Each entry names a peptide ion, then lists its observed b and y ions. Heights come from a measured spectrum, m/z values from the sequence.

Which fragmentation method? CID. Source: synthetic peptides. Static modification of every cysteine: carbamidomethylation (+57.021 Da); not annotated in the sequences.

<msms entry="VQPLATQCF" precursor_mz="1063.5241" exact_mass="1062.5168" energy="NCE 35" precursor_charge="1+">
<mz>836.397 898.445 738.414 610.356 626.260 555.223 509.308 454.175 326.117 739.344 438.271 964.456 325.187</mz>
<ab>999 162 128 50 48 38 30 18 15 6 5 4 1</ab>
<annotation>"y7" "b8" "b7" "b6" "y5" "y4" "b5" "y3" "y2" "y6" "b4" "y8" "b3"</annotation>
</msms>

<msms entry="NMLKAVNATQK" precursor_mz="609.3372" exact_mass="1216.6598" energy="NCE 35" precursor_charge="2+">
<mz>731.405 859.500 359.175 486.795 487.270 660.367 972.584 561.299 246.091 558.307 552.316 657.375 430.253 842.455 1071.562 376.219 447.256 943.503 536.284 771.418 275.171 472.255 421.731 386.213 281.153 1103.624 366.206 329.191</mz>
<ab>999 719 442 403 403 337 301 252 212 135 124 107 105 89 71 70 58 53 48 34 31 26 13 4 2 1 1 1</ab>
<annotation>"y7" "y8" "b3" "y9 2+" "b4" "y6" "y9" "y5" "b2" "b5" "y10 2+" "b6" "y8 2+" "b8" "b10" "y3" "y4" "b9" "b10 2+" "b7" "y2" "b9 2+" "b8 2+" "b7 2+" "y5 2+" "y10" "y7 2+" "b6 2+"</annotation>
</msms>

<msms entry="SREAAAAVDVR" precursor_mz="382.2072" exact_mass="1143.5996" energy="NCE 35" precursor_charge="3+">
<mz>329.169 389.214 488.283 280.164 244.645 657.331 315.682 293.651 586.294 559.320 515.257 373.183 274.187 436.217 258.132 630.357 444.220 485.751 351.201 175.119 451.241 187.095 195.111 756.400 772.431 871.427</mz>
<ab>999 649 620 484 410 356 340 273 263 207 201 193 159 97 37 35 35 34 27 19 10 10 7 3 2 1</ab>
<annotation>"b7 2+" "y3" "y4" "y5 2+" "y4 2+" "b7" "y6 2+" "b6 2+" "b6" "y5" "b5" "b3" "y2" "b9 2+" "b5 2+" "y6" "b4" "b10 2+" "y7 2+" "y1" "y9 2+" "b3 2+" "y3 2+" "b8" "y8" "b9"</annotation>
</msms>

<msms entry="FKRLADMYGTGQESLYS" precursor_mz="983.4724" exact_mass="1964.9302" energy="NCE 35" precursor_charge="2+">
<mz>930.951 731.420 849.419 1025.524 862.460 1235.525 749.361 1183.593 783.352 909.938 941.421 792.877 616.393 1368.673 1497.715 1082.545 1104.484 1240.614 592.300 432.272 598.272 1690.774 545.356 684.840 1697.832 1534.673 884.400 726.330 513.266 1350.552 382.197 469.229 1584.748 1421.589 276.171</mz>
<ab>999 427 424 230 156 148 127 104 93 91 83 80 76 74 68 67 65 61 47 31 31 29 28 27 20 19 18 15 11 10 8 6 4 3 1</ab>
<annotation>"b16 2+" "b6" "b15 2+" "b8" "b7" "y11" "b13 2+" "b10" "y7" "y16 2+" "y9" "b14 2+" "b5" "b12" "b13" "b9" "y10" "b11" "b10 2+" "b3" "y5" "y15" "b4" "b12 2+" "b15" "y14" "y8" "y6" "b8 2+" "y12" "y3" "y4" "b14" "y13" "b2"</annotation>
</msms>

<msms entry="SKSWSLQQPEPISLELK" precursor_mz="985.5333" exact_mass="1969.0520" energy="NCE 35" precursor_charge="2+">
<mz>1025.588 945.479 799.492 1171.574 1153.646 1481.821 1381.711 928.535 817.420 1281.705 589.356 1394.789 1710.870 689.362 1581.827 912.481 855.938 834.454 1754.932 1667.900 489.246 1468.743 502.324 1823.954 942.017 877.970 389.239 741.414 576.278 1042.532 791.417 702.440 473.243 303.166 1268.627 577.327 691.359 513.297 641.356 586.291</mz>
<ab>999 356 334 173 137 135 130 128 124 116 105 102 89 86 66 64 53 43 39 33 33 28 27 23 20 18 15 15 15 15 11 10 9 6 5 5 4 4 3 3</ab>
<annotation>"y9" "b8" "y7" "b10" "y10" "y13" "b12" "y8" "b7" "y11" "y5" "y12" "b15" "b6" "b14" "b16 2+" "b15 2+" "y14 2+" "y15" "y14" "b4" "b13" "y4" "b16" "y16 2+" "y15 2+" "y3" "y13 2+" "b5" "b9" "b14 2+" "y6" "b8 2+" "b3" "b11" "y10 2+" "b12 2+" "y9 2+" "y11 2+" "b10 2+"</annotation>
</msms>

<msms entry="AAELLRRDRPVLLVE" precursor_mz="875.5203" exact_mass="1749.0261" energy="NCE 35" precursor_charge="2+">
<mz>801.994 825.519 925.521 739.962 654.393 752.460 940.546 541.315 1081.623 669.418 804.483 639.375 626.878 840.002 1096.647 695.917 683.420 498.292 463.264 385.208 272.124 473.297 548.827 572.365 413.263 360.213 1277.744 1178.675 1252.748 247.129 1365.833</mz>
<ab>999 790 387 241 239 178 173 57 57 56 55 33 32 31 28 25 24 19 16 15 10 9 7 6 6 4 3 3 2 1 1</ab>
<annotation>"b14 2+" "y7" "b8" "y12 2+" "b6" "b13 2+" "y8" "b9 2+" "b9" "y6" "y13 2+" "b11 2+" "y10 2+" "y14 2+" "y9" "b12 2+" "y11 2+" "b5" "b8 2+" "b4" "b3" "y4" "y9 2+" "y5" "y7 2+" "y3" "b11" "b10" "y10" "y2" "y11"</annotation>
</msms>

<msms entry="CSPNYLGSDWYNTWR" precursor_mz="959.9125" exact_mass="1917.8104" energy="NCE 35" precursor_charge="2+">
<mz>836.381 1184.512 1297.596 925.432 735.313 1040.458 1127.490 739.352 576.289 1460.659 622.229 1343.536 994.393 1744.706 462.246 1671.755 1180.473 879.897 879.367 792.334 1558.627 1457.579 361.198 730.833 459.166 649.302 1574.702 345.123 564.249 1758.787</mz>
<ab>999 646 319 174 135 127 126 119 110 81 73 66 54 52 49 46 43 43 40 40 26 25 24 23 16 8 7 3 3 1</ab>
<annotation>"y13 2+" "y9" "y10" "y6" "b6" "y7" "y8" "y5" "y4" "y11" "b5" "b11" "b9" "b14" "y3" "y13" "b10" "y14 2+" "b8" "b7" "b13" "b12" "y2" "y11 2+" "b4" "y10 2+" "y12" "b3" "y8 2+" "y14"</annotation>
</msms>

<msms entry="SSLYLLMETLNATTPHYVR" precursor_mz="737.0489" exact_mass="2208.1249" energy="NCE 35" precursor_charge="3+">
<mz>823.422 766.880 879.964 386.709 701.360 287.658 288.155 636.838 529.773 1018.038 677.387 586.315 564.303 671.362 1437.729 437.233 437.251 808.427 336.185 451.219 574.310 937.470 772.410 873.458 1038.518 968.480 472.751 944.495 274.187 1058.538 1336.682 1151.602 1061.554 886.948 1265.645 1401.712 1171.622 219.129 1635.830</mz>
<ab>999 997 727 671 573 327 327 278 275 240 219 171 166 141 139 127 127 114 86 70 55 51 51 50 43 41 39 37 31 29 28 26 20 16 10 6 5 4 2</ab>
<annotation>"y14 2+" "y13 2+" "y15 2+" "y6 2+" "y12 2+" "y4 2+" "b3" "y11 2+" "y9 2+" "y17 2+" "b6" "y10 2+" "b5" "y5" "b13" "y7 2+" "y3" "b7" "y5 2+" "b4" "y4" "b8" "y6" "y7" "b9" "b17 2+" "y8 2+" "y8" "y2" "y9" "b12" "b10" "y18 2+" "b16 2+" "b11" "y12" "y10" "y3 2+" "b15"</annotation>
</msms>

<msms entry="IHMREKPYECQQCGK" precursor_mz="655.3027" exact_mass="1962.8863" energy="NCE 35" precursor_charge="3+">
<mz>857.379 795.429 585.239 909.355 909.398 780.313 251.150 880.887 528.276 800.872 592.798 1169.471 791.859 364.165 1072.419 536.713 620.282 398.218 667.334 649.287 925.908 492.223 736.842 672.813 892.482 446.745 382.191 538.292 204.134 1055.546 1184.588 455.181 334.171 713.808 310.645 1297.566 1344.619 246.615 1472.677 1426.609 191.599</mz>
<ab>999 688 663 615 615 387 331 238 212 209 198 174 174 148 136 135 123 119 114 110 99 93 93 74 66 61 60 59 46 40 30 15 14 12 10 8 5 4 3 3 3</ab>
<annotation>"y13 2+" "b6" "y9 2+" "y7" "b14 2+" "y6" "b2" "b13 2+" "b8 2+" "b12 2+" "b9 2+" "y9" "y12 2+" "y3" "y8" "y8 2+" "y5" "b6 2+" "b5" "y10 2+" "y14 2+" "y4" "b11 2+" "b10 2+" "b7" "b7 2+" "b3" "b4" "y2" "b8" "b9" "y7 2+" "b5 2+" "y11 2+" "y5 2+" "y10" "b10" "y4 2+" "b11" "y11" "b3 2+"</annotation>
</msms>

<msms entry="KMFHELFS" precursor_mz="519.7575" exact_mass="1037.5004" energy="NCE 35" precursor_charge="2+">
<mz>467.236 786.397 253.118 393.702 544.270 673.313 910.413 632.304 779.372 933.465 407.211 495.245 390.190 366.202 260.143 337.160 455.710</mz>
<ab>999 291 157 85 75 61 53 42 40 35 29 27 14 14 11 5 2</ab>
<annotation>"b7 2+" "b6" "y2" "b6 2+" "b4" "b5" "y7" "y5" "y6" "b7" "b3" "y4" "y6 2+" "y3" "b2" "b5 2+" "y7 2+"</annotation>
</msms>

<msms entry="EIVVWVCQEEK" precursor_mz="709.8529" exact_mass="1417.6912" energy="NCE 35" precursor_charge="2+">
<mz>978.435 792.356 693.287 1077.503 627.350 342.202 1176.572 441.271 726.419 588.790 1272.593 539.255 533.257 243.134 1014.508 489.721 886.449 1143.550 405.198 276.155 645.332 1289.656</mz>
<ab>999 455 425 372 171 155 146 136 105 95 81 75 67 63 49 40 39 35 33 20 8 1</ab>
<annotation>"y7" "y6" "y5" "y8" "b5" "b3" "y9" "b4" "b6" "y9 2+" "b10" "y8 2+" "y4" "b2" "b8" "y7 2+" "b7" "b9" "y3" "y2" "y10 2+" "y10"</annotation>
</msms>

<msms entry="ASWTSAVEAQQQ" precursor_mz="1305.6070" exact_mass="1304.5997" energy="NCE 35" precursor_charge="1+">
<mz>1159.538 1031.479 903.421 832.384 1147.538 703.341 603.273 702.342 860.411 961.458 773.379 604.273 474.231 1234.570 533.235 446.203 403.194</mz>
<ab>999 687 381 266 155 129 107 105 78 57 49 40 28 15 13 8 7</ab>
<annotation>"b11" "b10" "b9" "b8" "y10" "b7" "y5" "y6" "y8" "y9" "y7" "b6" "y4" "y11" "b5" "b4" "y3"</annotation>
</msms>

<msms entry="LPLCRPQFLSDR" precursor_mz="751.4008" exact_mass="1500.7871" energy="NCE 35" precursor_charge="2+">
<mz>1327.683 862.442 640.360 694.859 664.345 1012.540 563.315 1125.624 490.262 646.332 637.330 589.790 484.259 865.471 1212.656 377.178 506.773 290.146 606.832 737.413 324.228 765.389 1178.573 433.239 431.725 369.210 383.198 211.144 1018.543 1291.658</mz>
<ab>999 621 227 132 127 119 118 109 107 105 96 77 54 51 42 38 31 26 23 22 16 14 11 10 7 6 6 5 5 3</ab>
<annotation>"b11" "y7" "b5" "y11 2+" "b11 2+" "b8" "b9 2+" "b9" "y4" "y10 2+" "y5" "y9 2+" "b4" "b7" "b10" "y3" "b8 2+" "y2" "b10 2+" "b6" "b3" "y6" "y9" "b7 2+" "y7 2+" "b6 2+" "y6 2+" "b2" "y8" "y10"</annotation>
</msms>

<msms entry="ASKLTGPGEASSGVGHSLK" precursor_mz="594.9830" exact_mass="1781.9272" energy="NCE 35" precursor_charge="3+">
<mz>692.347 748.889 541.309 784.431 697.399 536.275 558.325 613.312 543.775 641.823 871.463 818.918 501.303 762.376 471.754 400.255 841.441 812.936 718.860 436.235 655.377 500.259 942.500 912.479 484.288 421.224 347.229 650.331 856.452 392.719 349.203 640.378 251.155 271.158 456.743 999.511 287.171 260.197 328.192 1143.564 1128.564 1086.543 1071.543 174.118 1225.617</mz>
<ab>999 837 749 559 476 423 422 380 369 347 305 288 252 246 234 226 181 180 180 160 160 153 139 113 110 107 102 99 93 90 76 75 68 59 55 50 45 37 29 17 13 11 9 4 4</ab>
<annotation>"y15 2+" "y16 2+" "y5" "y8" "y7" "y11 2+" "b6" "y13 2+" "b12 2+" "y14 2+" "y9" "b18 2+" "b5" "b17 2+" "y10 2+" "b4" "b9" "y17 2+" "b16 2+" "y9 2+" "b7" "b11 2+" "y10" "b10" "y4" "b9 2+" "y3" "b15 2+" "y18 2+" "y8 2+" "y7 2+" "y6" "b5 2+" "y5 2+" "b10 2+" "b11" "b3" "y2" "b7 2+" "b13" "y12" "b12" "y11" "y3 2+" "y13"</annotation>
</msms>